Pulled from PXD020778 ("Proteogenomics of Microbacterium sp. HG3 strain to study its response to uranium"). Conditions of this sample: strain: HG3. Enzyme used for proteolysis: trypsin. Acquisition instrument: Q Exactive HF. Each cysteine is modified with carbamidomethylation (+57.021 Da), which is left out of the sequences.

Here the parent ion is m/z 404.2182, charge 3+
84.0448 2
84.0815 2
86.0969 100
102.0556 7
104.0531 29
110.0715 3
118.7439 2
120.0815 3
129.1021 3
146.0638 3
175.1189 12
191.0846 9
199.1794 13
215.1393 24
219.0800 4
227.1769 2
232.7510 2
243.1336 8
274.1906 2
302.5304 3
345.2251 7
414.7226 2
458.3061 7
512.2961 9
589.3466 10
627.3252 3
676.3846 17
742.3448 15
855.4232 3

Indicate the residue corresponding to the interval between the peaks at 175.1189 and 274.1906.
Difference 99.0717, in line with valine (V) (residue mass 99.0684).

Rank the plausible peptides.
LELLDDTHVR [0.99]

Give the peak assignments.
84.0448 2 imm. E-H2O
84.0815 2 unknown
86.0969 100 imm. L/I
102.0556 7 imm. E
104.0531 29 unknown
110.0715 3 imm. H
118.7439 2 unknown
120.0815 3 unknown
129.1021 3 unknown
146.0638 3 unknown
175.1189 12 y1
191.0846 9 unknown
199.1794 13 internal LL-CO
215.1393 24 a2
219.0800 4 unknown
227.1769 2 internal LL
232.7510 2 unknown
243.1336 8 b2
274.1906 2 y2
302.5304 3 unknown
345.2251 7 unknown
414.7226 2 unknown
458.3061 7 unknown
512.2961 9 y4
589.3466 10 unknown
627.3252 3 y5
676.3846 17 unknown
742.3448 15 y6
855.4232 3 y7

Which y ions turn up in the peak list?
y1, y2, y4, y5, y6 and y7.

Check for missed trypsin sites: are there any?
Missed cleavages: none.